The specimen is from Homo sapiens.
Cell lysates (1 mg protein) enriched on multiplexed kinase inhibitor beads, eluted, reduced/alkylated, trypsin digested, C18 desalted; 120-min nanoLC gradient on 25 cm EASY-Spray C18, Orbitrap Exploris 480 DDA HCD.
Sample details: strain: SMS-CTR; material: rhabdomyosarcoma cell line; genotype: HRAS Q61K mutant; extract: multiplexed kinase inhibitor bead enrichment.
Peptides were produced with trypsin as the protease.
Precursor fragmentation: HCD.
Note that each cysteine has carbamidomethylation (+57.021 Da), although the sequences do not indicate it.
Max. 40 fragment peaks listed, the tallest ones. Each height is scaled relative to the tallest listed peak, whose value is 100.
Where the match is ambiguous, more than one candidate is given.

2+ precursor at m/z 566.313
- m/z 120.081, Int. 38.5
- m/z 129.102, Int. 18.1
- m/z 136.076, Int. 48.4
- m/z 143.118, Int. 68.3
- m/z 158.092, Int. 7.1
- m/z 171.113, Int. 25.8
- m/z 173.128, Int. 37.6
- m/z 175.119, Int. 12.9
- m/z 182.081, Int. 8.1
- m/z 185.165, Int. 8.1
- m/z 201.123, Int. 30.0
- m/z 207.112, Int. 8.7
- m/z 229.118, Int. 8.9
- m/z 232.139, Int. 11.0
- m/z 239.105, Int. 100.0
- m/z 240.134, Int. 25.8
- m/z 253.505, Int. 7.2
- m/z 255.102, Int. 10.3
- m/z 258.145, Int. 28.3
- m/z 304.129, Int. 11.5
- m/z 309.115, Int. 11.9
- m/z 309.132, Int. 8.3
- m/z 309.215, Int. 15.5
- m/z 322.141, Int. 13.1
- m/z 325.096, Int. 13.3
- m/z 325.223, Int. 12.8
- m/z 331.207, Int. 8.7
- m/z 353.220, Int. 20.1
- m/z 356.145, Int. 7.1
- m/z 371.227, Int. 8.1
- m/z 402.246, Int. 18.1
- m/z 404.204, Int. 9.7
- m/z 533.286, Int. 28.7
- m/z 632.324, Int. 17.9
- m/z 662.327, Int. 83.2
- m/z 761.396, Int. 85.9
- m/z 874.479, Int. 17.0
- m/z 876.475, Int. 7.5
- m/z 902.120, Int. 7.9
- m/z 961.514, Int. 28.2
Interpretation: GLSLVEMAVGR (99%)
PTMs: none
Elemental formula: C48H86N14O15S
Explained intensity: 59%
Measured neutral mass: 1130.611 Da
Termini: one end was not made by the enzyme
Assigned peaks: 761.396 (y7) | 662.327 (y6) | 143.118 (a2) | 173.128 (int LS-CO) | 201.123 (int LS) | 533.286 (y5) | 258.145 (b3) | 961.514 (y9) | 171.113 (b2) | 240.134 (b3-H2O) | 353.220 (b4-H2O) | 402.246 (y4) | 874.479 (y8) | 175.119 (y1) | 232.139 (y2) | 229.118 (int VE) | 331.207 (y3) | 371.227 (b4) | 158.092 (y1-NH3)